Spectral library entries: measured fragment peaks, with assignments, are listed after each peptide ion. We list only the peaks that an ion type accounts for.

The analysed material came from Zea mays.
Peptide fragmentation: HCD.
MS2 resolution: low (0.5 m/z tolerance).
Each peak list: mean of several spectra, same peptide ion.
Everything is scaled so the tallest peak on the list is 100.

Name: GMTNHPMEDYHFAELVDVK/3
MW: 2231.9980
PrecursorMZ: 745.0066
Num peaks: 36
136.05 14 imm. Y
147.10 53 y1
161.16 9 a2
228.22 20 y2-H2O
246.23 100 y2
361.27 20 y3
460.41 9 y4
513.31 36 a5
524.31 9 b5-NH3
529.50 20 y9++
541.33 48 b5
542.36 13 b5 isotope
573.47 12 y5
610.83 17 y10++ or y15+++
648.52 17 b11-H2O++
657.49 45 b11++
702.52 11 y6
731.01 25 b12++
766.59 31 b13++
773.55 51 y7
774.59 17 y7 isotope
822.14 14 b14-H2O++
831.10 71 b14++
847.12 41 y14++
887.63 32 b15++
915.75 9 y15++
920.60 62 y8
921.59 20 y8 isotope
994.69 38 b17++
1013.50 45 b9
1014.48 19 b9 isotope
1057.61 10 y9
1176.51 43 b10
1177.54 19 b10 isotope
1447.71 20 y12-NH3
1448.74 10 y12-NH3 isotope
Chance of being right: 99%

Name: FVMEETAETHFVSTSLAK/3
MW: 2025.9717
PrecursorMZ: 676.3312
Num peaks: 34
130.23 7 y1-NH3
147.16 15 y1
201.14 5 y2-NH3
218.21 17 y2
219.21 100 a2
247.19 32 b2
331.31 6 y3
360.23 7 b3-H2O
418.35 6 y4
495.47 7 y9++
606.46 20 y6
607.47 6 y6 isotope
610.55 6 y11++
645.79 8 y12++
696.60 24 y13++
705.52 16 y7
751.94 10 y14-H2O++
760.95 19 y14++
816.65 20 y15-H2O++
825.68 32 y15++
852.56 21 y8
853.57 9 y8 isotope
891.24 55 y16++
940.75 6 y17++
989.66 20 y9
990.62 8 y9 isotope
1090.69 18 y10
1091.64 10 y10 isotope
1175.59 7 b10
1176.56 5 b10 isotope
1219.71 12 y11
1220.74 6 y11 isotope
1290.76 8 y12
1291.76 7 y12 isotope
Chance of being right: 99%

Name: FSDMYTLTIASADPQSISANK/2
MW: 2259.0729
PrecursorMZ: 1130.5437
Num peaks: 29
136.05 9 imm. Y
261.20 7 y2
332.22 13 b3-H2O or y3
350.16 21 b3
419.33 33 y4
481.27 7 b4
532.41 10 y5
619.41 13 y6
644.32 8 b5
727.32 11 b6-H2O
826.59 7 y8-H2O
827.51 8 y8-NH3
840.47 11 b7-H2O
844.56 100 y8
845.52 42 y8 isotope
941.46 10 b8-H2O
959.57 20 y9 or b8
1030.61 12 y10
1031.58 7 y10 isotope
1117.62 26 y11
1118.65 16 y11 isotope
1188.70 47 y12
1189.66 21 y12 isotope
1301.77 18 y13
1302.84 9 y13 isotope
1402.82 22 y14
1403.88 12 y14 isotope
1515.97 5 y15
1617.02 5 y16
Chance of being right: 99%